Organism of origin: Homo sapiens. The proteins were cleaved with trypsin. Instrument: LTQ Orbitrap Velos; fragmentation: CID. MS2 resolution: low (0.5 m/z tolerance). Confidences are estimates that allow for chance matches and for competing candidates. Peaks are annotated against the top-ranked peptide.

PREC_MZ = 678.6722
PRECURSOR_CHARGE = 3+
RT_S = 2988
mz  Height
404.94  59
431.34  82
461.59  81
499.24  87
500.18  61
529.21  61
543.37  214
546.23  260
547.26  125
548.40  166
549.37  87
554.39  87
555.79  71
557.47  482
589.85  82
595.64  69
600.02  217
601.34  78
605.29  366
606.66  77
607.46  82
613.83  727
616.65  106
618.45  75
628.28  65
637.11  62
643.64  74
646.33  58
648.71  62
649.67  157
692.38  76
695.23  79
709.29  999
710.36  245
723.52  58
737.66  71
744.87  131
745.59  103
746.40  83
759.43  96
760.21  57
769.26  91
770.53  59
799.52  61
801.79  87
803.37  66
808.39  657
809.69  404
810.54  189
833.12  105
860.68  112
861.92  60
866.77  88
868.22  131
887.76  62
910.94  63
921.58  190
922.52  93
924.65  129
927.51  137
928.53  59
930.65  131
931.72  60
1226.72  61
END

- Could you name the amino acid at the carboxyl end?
  Arginine (R).

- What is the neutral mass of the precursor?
  With 1.00728 as the proton mass, (m/z − 1.00728) × 3 = 2032.995 Da.

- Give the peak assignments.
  {"y3 +QQR": 431.34, "y4 +D": 546.23, "y5 +Y": 709.29, "y6 +V": 808.39, "y6^2": 404.94, "y7 +L": 921.58, "y7^2": 461.59, "y8^2 +W": 554.39, "y9^2 +Q": 618.45, "y12^2 +KNQ": 803.37, "y13^2 +E": 868.22, "y14^2 +L": 924.65, "b7": 799.52, "b8 +Q": 927.51, "b10 +WL": 1226.72, "b10^2": 613.83, "b12^2 +VY": 744.87, "b14^2 +DQ": 866.77, "b15^2 +Q": 930.65, "y5-NH3": 692.38, "b9-H2O^2": 548.40, "b9^2 or b5": 557.47, "b10-H2O^2 or b10-NH3^2": 605.29, "y4 M+1": 547.26, "y5 M+1": 710.36, "y7 M+1": 922.52, "b8 M+1": 928.53}

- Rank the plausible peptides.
  DALEKNQQWLVYDQQR
Probability: 99%
Other candidates: none

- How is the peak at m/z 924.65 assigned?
  The peak at m/z 924.65 belongs to y14^2, i.e. the last 14 residues (LEKNQQWLVYDQQR), charge 2+.

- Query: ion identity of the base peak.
  Identity of m/z 709.29: y5 - the last 5 residues (YDQQR), charge 1+.

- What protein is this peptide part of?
  Centrosomal protein of 55 kDa (CEP55, Q53EZ4), residues 176 to 191.

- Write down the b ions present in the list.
  b7, b8, b10, b12, b14 and b15.